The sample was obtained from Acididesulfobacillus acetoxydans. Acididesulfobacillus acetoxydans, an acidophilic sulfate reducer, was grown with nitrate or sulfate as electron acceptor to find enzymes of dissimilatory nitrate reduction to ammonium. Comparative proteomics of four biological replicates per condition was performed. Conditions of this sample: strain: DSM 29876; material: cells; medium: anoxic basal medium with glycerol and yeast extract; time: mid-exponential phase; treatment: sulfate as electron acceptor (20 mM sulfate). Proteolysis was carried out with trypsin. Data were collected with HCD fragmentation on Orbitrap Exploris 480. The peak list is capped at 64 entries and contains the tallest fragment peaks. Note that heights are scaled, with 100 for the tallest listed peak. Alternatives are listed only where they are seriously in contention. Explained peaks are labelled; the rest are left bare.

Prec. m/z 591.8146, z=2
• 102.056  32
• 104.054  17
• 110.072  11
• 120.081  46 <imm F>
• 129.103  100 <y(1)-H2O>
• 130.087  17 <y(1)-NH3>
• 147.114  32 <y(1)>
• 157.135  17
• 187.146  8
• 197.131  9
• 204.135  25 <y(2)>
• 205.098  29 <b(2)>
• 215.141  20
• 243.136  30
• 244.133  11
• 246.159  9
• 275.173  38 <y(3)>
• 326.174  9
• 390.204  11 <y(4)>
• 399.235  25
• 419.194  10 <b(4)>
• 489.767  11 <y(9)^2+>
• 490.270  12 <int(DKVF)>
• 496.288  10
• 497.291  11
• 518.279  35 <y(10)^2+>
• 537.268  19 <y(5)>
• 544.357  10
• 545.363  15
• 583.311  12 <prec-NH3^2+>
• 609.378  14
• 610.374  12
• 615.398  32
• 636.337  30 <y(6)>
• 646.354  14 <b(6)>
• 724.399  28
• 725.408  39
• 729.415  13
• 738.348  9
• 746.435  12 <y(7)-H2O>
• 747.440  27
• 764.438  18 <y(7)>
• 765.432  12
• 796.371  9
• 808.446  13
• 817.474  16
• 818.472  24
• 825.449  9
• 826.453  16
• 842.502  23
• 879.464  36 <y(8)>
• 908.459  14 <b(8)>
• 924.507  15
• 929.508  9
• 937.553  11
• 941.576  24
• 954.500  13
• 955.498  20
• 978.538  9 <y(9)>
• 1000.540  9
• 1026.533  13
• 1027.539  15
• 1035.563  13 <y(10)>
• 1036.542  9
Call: FGVDKVFDAGK
Assignment confidence: 99%
PTMs: none
Precursor mass error: +5.6 ppm
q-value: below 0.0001
Organism: Acididesulfobacillus acetoxydans
Precursor neutral mass: 1181.615 Da
Probable co-eluting peptide: RIEPLDTEAMAQIRK (3+), giving b(3) at 399.235, b(4) at 496.288, y(4) at 544.357, b(5) at 609.378, y(5) at 615.398, b(6) at 724.399, y(7) at 817.474, b(7) at 825.449, b(8) at 954.500